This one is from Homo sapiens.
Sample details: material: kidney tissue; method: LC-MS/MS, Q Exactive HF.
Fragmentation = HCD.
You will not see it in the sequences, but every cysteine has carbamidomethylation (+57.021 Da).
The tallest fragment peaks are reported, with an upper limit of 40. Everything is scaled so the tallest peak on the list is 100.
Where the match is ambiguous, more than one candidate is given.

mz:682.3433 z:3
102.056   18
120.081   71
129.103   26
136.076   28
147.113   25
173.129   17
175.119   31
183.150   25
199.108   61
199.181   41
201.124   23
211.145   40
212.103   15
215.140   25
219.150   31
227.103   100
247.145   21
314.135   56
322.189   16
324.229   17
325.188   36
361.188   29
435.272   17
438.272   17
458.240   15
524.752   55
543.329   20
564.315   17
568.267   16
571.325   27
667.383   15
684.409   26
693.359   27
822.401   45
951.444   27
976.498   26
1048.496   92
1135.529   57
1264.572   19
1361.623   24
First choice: FVNPLIPESPEEEELFR (99%)
Molecular formula: C94H141N21O30; Share of listed intensity explained: 84%; Bonds covered: 15 of 16; Precursor neutral mass: 2044.008 Da
Assignments:
175.119  y1
322.189  y2
435.272  y3
564.315  y4
693.359  y5
822.401  y6
951.444  y7
1048.496  y8
524.752  y8^2
1135.529  y9
568.267  y9^2
1264.572  y10
1361.623  y11
247.145  b2
361.188  b3
458.240  b4
571.325  b5
684.409  b6
667.383  b6-NH3
219.150  a2
543.329  a5
183.150  int(PL-CO)
199.108  int(PE-CO)
211.145  int(PL)
212.103  int(NP)
227.103  int(PE)
314.135  int(PES)
324.229  int(PLI)
325.188  int(NPL)
438.272  int(NPLI)
102.056  Imm-E
120.081  Imm-F